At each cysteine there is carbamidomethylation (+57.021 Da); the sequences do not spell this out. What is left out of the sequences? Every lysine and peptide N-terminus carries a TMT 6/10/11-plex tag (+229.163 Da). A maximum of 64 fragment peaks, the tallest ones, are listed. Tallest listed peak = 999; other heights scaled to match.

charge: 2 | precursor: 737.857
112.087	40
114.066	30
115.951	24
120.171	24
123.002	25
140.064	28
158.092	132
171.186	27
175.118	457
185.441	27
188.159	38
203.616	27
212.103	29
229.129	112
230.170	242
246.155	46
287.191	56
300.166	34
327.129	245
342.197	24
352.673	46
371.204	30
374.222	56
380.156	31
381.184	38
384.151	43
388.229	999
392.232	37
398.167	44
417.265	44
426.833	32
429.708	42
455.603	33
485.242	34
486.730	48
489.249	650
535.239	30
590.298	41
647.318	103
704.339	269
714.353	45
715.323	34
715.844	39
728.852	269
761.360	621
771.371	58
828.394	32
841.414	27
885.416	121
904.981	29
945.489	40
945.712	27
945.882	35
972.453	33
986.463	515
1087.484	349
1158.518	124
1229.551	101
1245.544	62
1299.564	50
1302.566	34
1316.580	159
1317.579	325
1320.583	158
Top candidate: GSDTGGGPGGDAAAR
Assignment confidence: confident, 99%
Monoisotopic mass: 1473.7011 Da | Bonds covered: 12 of 14 | Measured neutral mass: 1473.699 Da | Residues the ladder does not order: P8-G10
What each peak is: 175.12 y1, 246.16 y2, 388.23 y4, 714.35 y8, 771.37 y9, 828.39 y10, 885.42 y11, 986.46 y12, 287.19 b1, 374.22 b2, 489.25 b3, 590.30 b4, 647.32 b5, 704.34 b6, 761.36 b7, 972.45 b10, 1087.48 b11, 1158.52 b12, 1229.55 b13, 158.09 y1-NH3, 229.13 y2-NH3, 300.17 y3-NH3, 371.20 y4-NH3, 485.24 y5-H2O, 728.85 parent-H2O^2+, 212.10 int(GGP), 327.13 int(PGGD), 398.17 int(PGGDA), 112.09 Imm-R-NH3, 230.17 tag ion

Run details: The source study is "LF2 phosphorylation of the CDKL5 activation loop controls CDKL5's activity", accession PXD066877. Organism(s): Chlamydomonas reinhardtii. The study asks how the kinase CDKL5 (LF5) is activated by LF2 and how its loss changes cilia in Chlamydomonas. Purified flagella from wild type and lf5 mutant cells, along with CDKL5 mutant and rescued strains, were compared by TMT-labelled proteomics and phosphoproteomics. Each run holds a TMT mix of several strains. Experimental condition: method: TMT 6-plex, Q Exactive Plus. Proteolysis was carried out with trypsin. MS2 fragmentation method: HCD.